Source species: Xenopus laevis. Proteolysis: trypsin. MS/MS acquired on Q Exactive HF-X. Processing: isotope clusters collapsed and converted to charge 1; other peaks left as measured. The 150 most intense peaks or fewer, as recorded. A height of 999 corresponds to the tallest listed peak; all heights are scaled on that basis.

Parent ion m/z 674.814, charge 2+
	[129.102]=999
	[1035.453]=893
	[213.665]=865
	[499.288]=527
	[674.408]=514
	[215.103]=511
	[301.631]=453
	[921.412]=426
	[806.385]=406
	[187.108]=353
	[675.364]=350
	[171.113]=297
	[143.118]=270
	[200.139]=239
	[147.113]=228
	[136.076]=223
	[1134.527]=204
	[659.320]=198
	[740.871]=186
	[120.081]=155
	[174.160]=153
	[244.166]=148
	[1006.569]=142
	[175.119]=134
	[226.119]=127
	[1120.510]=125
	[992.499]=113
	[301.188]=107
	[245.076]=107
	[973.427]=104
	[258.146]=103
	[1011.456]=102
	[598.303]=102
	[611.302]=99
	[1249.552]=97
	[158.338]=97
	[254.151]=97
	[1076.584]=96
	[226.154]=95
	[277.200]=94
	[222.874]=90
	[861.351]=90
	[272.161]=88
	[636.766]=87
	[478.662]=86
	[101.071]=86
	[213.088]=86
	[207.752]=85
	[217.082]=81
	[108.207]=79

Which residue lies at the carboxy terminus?
K, that is, lysine.

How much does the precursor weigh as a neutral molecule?
1347.613 Da [(m/z − 1.00728) × 2].

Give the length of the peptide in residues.
It has 12 residues.

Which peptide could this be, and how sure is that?
VDVNDFC[Carbamidomethyl]PTGPK 0.99

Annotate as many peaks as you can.
y1	147.113
y2	244.166
y3	301.188
y5	499.288
y6	659.320
y7	806.385
y8	921.412
y9	1035.453
y10	1134.527
y11	1249.552
b2	215.103
y1-H2O	129.102
y2-H2O	226.154
a2	187.108
F immonium	120.081

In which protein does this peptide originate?
Asporin (aspn.S, A0A1L8GH88), residues 326 to 337.

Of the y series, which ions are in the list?
y1, y2, y3, y5, y6, y7, y8, y9, y10 and y11.

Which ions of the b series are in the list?
b2.